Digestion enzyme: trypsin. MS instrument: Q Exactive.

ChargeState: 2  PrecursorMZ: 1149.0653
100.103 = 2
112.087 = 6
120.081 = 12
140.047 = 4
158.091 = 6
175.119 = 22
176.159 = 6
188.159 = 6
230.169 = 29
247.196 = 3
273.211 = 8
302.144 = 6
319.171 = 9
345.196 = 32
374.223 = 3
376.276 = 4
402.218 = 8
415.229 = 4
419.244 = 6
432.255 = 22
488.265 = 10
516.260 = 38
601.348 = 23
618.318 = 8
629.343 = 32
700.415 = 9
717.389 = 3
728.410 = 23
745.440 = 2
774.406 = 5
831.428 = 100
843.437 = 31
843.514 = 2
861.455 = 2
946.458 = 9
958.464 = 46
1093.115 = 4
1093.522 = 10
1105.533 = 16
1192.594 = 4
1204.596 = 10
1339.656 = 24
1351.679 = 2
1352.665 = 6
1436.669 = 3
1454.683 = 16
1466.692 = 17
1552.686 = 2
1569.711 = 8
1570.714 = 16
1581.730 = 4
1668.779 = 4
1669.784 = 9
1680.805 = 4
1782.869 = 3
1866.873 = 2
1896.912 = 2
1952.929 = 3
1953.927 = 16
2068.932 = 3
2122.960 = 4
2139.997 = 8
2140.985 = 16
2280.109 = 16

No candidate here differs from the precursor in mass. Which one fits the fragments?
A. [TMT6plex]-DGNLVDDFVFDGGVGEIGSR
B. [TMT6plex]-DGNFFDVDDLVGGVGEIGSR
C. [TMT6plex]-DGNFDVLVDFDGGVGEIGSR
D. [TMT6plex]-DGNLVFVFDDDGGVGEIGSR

[TMT6plex]-DGNLVDDFVFDGGVGEIGSR (A). Number of matched b and y ions: 26 for A, 12 for B, 16 for C and 18 for D.

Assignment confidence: 99%
Annotation:
- 112.087: R-NH3 immonium
- 120.081: F immonium
- 158.091: y1-NH3
- 175.119: y1
- 230.169: whole tag
- 302.144: y3-NH3
- 319.171: y3
- 345.196: b1
- 374.223: a2
- 402.218: b2
- 415.229: y4-NH3
- 432.255: y4
- 488.265: a3
- 516.260: b3
- 601.348: a4
- 618.318: y6
- 629.343: b4
- 700.415: a5
- 717.389: y7
- 728.410: b5
- 774.406: y8
- 831.428: y9
- 843.437: b6
- 946.458: y10
- 958.464: b7
- 1093.522: y11
- 1105.533: b8
- 1192.594: y12
- 1204.596: b9
- 1339.656: y13
- 1351.679: b10
- 1436.669: y14-H2O
- 1454.683: y14
- 1466.692: b11
- 1552.686: y15-NH3
- 1569.711: y15
- 1668.779: y16
- 1952.929: y19